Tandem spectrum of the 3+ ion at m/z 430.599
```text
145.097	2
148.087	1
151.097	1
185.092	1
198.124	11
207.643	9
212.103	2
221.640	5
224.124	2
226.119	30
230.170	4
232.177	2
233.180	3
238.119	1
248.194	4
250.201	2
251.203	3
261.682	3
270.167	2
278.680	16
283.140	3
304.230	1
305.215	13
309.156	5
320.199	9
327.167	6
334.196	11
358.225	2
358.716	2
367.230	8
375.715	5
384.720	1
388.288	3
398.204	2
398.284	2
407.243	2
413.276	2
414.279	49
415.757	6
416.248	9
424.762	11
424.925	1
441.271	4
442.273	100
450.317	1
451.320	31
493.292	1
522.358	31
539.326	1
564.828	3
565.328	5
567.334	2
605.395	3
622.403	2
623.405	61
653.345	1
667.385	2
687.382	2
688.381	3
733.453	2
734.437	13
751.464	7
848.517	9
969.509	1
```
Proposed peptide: (tmtpro)-HPGATAK(tmtpro)
Est. probability: 0.70
Next best: something else - 0.30
Observed mass: 1288.775 Da
Fragment ions:
  221.640 b1 2+
  226.119 internal PGA
  261.682 y2 2+
  270.167 b2 2+
  305.215 whole tag
  327.167 internal PGAT
  334.196 b4 2+
  367.230 y5-H2O 2+
  375.715 b5-H2O 2+
  384.720 b5 2+
  398.204 internal PGATA
  414.279 a1
  415.757 y6-H2O 2+
  416.248 y6-NH3 2+
  424.762 y6 2+
  424.925 precursor-NH3 3+
  442.273 b1
  451.320 y1
  522.358 y2
  539.326 b2
  605.395 y3-H2O
  623.405 y3
  667.385 b4
  733.453 y5-H2O
  734.437 y5-NH3
  751.464 y5
  848.517 y6

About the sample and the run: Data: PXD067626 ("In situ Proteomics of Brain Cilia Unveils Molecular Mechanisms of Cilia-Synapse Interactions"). Species sampled: Mus musculus. Sample details: extract: streptavidin-enriched biotinylated proteins; fraction: fraction 7. Cleaved with trypsin. Fragmentation technique: HCD.